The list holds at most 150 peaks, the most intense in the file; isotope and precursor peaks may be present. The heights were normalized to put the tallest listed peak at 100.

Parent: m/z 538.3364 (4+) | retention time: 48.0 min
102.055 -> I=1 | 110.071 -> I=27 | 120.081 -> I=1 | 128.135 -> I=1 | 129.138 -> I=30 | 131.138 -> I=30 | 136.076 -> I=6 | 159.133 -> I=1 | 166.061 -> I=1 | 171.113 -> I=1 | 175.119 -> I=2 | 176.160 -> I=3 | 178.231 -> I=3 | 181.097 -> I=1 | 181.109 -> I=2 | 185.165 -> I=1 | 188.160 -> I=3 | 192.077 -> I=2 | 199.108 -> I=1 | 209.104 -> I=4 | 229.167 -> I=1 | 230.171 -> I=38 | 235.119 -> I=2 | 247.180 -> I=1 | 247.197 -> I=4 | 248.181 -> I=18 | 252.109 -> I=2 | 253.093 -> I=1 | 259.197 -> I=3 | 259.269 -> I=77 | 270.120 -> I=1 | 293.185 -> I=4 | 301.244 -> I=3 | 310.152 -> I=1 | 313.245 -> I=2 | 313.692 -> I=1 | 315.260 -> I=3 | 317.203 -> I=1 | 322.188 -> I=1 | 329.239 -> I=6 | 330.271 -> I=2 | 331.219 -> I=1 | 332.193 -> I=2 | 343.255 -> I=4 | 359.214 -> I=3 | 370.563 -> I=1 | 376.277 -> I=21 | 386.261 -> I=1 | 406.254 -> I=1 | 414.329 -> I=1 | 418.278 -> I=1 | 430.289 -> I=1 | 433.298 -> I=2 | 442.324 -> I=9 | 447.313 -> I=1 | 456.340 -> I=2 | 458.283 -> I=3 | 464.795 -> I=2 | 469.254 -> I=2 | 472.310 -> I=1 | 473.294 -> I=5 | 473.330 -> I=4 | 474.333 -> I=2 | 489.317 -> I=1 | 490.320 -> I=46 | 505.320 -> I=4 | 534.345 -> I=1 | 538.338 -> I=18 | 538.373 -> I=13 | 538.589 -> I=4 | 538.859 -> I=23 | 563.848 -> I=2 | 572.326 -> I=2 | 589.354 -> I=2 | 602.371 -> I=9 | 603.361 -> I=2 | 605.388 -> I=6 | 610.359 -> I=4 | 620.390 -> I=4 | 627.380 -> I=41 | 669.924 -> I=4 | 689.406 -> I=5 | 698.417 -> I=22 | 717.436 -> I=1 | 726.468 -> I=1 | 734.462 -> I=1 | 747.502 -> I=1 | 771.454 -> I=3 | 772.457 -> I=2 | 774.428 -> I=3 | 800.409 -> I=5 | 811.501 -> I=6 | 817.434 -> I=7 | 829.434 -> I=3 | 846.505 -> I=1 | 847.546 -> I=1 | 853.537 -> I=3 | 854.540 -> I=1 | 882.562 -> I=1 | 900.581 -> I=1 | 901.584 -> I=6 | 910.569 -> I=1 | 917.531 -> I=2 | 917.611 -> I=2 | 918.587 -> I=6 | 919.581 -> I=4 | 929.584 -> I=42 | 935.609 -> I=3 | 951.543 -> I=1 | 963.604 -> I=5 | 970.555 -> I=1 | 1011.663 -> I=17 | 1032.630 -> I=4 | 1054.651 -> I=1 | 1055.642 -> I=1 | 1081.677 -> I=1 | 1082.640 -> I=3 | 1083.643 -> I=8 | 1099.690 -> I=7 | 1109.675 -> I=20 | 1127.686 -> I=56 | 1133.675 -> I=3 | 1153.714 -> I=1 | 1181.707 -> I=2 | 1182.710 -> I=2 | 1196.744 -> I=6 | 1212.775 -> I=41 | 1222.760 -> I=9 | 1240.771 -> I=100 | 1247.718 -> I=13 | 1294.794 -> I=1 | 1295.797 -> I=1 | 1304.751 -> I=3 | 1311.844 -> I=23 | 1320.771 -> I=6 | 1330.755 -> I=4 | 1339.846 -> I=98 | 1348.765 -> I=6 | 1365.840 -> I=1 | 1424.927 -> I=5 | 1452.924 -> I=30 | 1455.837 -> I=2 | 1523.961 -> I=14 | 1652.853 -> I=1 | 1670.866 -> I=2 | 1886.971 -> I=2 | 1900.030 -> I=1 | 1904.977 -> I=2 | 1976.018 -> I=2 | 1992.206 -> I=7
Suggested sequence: (+229.16)-EVNK(+229.16)PTLVIAHNK(+229.16), probability 99%
Elemental formula: C89[13C]12H171N22[15N]3O25; Monoisotopic mass: 2149.3192 Da; Explained intensity: 65%; Taxon: Bacillus subtilis; Neutral mass: 2149.316 Da; Order not fixed by the main ion series: P5-T6
Peak identities:
102.055	imm. E
110.071	imm. H
128.135	reporter ion
129.138	reporter ion
131.138	reporter ion
171.113	int. PT-CO
181.097	int. PT-H2O
181.109	int. AH-CO
199.108	int. PT
209.104	int. AH
230.171	intact tag
252.109	int. HN
322.188	int. IAH
331.219	a1
359.214	b1
376.277	y1
406.254	y5++
430.289	a2
458.283	b2
472.310	y2-H2O
473.294	y2-NH3
490.320	y2
538.338	parent++++
538.589	parent++++ iso1
572.326	b3
602.371	y9-H2O++
610.359	y3-NH3
627.380	y3
698.417	y4
811.501	y5
901.584	a4
910.569	y6
929.584	b4
1099.690	a6
1109.675	b6-H2O
1127.686	b6
1212.775	a7
1222.760	b7-H2O
1240.771	b7
1311.844	a8
1339.846	b8
1424.927	a9
1452.924	b9
1523.961	b10

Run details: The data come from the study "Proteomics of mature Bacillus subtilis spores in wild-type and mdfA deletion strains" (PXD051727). Origin (species): Bacillus subtilis PY79. Recorded for this sample: strain: PY79; material: mature spores; extract: high pH reversed-phase peptide fraction; fraction: 7. The peptides result from digestion with trypsin. Data acquired on Orbitrap Fusion.